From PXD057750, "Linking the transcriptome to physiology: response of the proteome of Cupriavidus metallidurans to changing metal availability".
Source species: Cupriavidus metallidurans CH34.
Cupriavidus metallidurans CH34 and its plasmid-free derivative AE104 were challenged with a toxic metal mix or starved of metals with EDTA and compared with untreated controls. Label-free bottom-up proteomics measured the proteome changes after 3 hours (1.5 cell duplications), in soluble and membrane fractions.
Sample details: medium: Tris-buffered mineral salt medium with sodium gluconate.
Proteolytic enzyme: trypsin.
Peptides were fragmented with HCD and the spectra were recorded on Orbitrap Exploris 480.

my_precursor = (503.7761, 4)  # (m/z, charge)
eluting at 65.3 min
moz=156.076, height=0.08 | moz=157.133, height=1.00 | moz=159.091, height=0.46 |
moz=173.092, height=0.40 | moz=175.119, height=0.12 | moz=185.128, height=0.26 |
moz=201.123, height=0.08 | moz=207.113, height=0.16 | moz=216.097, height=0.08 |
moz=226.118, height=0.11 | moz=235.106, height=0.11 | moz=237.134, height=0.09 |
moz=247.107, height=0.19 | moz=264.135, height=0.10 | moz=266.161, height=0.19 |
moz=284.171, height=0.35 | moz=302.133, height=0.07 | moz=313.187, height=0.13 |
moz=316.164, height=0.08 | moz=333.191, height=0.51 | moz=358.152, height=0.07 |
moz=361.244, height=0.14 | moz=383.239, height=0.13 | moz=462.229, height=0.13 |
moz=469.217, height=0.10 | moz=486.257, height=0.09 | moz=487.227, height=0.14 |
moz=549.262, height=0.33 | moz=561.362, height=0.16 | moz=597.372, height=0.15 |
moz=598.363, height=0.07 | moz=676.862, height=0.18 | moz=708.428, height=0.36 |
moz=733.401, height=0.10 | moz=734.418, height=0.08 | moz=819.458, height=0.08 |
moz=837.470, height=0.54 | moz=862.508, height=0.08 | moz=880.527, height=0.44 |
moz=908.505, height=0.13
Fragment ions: 284.171 = y2+; 383.239 = y3+; 597.372 = y5+; 880.527 = y8+; 676.862 = y12++; 733.401 = y13++; 185.128 = b2+; 313.187 = b3+; 266.161 = y2-H2O+; 862.508 = y8-H2O+; 157.133 = a2+
Leading candidate: ALQYAIDNDKPSVTLVHK
Match probability: 0.90
Close rivals: none close
Modifications: none
Precursor error: +0.7 ppm
Intensity explained: 37%
Bonds covered: 8 of 17
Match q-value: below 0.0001
Species: Cupriavidus metallidurans
Residues whose order the peaks leave open: A1-L2, Y4-A5, D7-K10, P11-V13, T14-L15, H17-K18